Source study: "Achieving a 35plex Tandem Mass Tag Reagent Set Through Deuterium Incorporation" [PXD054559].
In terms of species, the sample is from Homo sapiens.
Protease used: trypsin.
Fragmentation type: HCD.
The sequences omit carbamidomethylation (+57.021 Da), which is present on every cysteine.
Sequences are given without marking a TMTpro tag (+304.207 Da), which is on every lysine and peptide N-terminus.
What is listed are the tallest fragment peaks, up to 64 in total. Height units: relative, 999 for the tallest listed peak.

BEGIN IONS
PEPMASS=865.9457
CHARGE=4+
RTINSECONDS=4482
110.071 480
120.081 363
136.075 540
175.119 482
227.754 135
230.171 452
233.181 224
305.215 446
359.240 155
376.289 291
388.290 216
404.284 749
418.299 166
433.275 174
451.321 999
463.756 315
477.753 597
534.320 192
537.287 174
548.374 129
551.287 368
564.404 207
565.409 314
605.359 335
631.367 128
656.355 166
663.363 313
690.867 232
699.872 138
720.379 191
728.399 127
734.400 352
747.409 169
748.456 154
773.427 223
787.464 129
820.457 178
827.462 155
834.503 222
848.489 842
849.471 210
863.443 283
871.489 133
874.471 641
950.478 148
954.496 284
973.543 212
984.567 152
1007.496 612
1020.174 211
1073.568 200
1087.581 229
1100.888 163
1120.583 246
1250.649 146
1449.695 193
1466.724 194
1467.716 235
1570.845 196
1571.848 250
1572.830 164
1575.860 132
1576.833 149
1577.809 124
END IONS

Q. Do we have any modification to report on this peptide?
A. None to report.

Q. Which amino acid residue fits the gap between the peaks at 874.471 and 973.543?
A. Gap of 99.072 observed, consistent with residue mass 99.068 for valine (V).

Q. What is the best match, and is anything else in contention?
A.
  QTAEESGITNSASSTLLSEYNVTNNSVALR | very likely

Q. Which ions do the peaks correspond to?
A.
874.471,y8
1007.496,b7
136.075,immonium Y
175.119,y1
305.215,intact tag
734.400,b4
605.359,b3
863.443,b5
1120.583,b8
1467.716,y13 M+1
1087.581,y10
773.427,y7
973.543,y9
1466.724,y13
1449.695,y13-NH3
534.320,b2
433.275,b1
359.240,y3
950.478,b6
1250.649,y11